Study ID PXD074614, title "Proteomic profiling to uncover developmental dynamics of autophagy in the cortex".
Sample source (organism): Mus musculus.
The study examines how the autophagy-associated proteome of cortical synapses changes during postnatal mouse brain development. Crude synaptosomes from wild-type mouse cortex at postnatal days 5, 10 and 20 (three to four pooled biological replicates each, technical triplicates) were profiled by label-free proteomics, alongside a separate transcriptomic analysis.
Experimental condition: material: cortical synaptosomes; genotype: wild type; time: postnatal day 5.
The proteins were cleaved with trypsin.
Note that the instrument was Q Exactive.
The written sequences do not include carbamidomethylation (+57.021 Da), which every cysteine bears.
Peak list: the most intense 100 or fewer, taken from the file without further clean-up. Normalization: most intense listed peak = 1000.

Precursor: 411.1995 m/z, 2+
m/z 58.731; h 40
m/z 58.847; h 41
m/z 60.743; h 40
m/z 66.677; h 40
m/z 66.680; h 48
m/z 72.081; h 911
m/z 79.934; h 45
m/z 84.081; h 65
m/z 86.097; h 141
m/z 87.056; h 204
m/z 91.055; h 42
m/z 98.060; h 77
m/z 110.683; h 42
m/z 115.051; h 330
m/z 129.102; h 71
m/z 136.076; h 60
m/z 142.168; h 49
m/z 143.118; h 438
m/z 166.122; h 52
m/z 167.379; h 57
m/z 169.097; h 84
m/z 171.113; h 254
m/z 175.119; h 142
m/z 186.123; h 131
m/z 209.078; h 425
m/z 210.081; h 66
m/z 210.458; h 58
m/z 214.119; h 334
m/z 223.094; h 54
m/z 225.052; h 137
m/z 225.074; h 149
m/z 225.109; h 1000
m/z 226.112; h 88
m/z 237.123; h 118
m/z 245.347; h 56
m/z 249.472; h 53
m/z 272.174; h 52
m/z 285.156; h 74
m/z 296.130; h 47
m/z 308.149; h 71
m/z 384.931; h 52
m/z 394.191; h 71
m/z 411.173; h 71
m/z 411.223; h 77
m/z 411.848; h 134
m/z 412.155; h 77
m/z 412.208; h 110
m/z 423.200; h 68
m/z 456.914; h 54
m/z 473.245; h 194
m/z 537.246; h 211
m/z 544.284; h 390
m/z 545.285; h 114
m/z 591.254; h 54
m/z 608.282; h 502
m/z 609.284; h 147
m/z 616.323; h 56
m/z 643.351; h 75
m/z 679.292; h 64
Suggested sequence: (+43.01)-AVANTM(+15.99)R (fairly confident)
PTMs: carbamylation on the N-terminus and oxidation on M6
Elemental formula: C31H56N12O12S
Mass error: -2.1 ppm
Share of listed intensity explained: 45%
Source protein: T-complex protein 1 subunit epsilon (Cct5, P80316)
Location: 43-49
Residues whose order the peaks leave open: T5-M6
Annotation:
72.081	V immonium
87.056	a1
115.051	b1
175.119	y1
186.123	a2
214.119	b2
285.156	b3
296.130	y5-NH3^2+
423.200	y3
473.245	y4-CH4SO
537.246	y4
544.284	y5-CH4SO
545.285	y5-CH4SO 13C
591.254	y5-NH3
608.282	y5
609.284	y5 13C
643.351	y6-CH4SO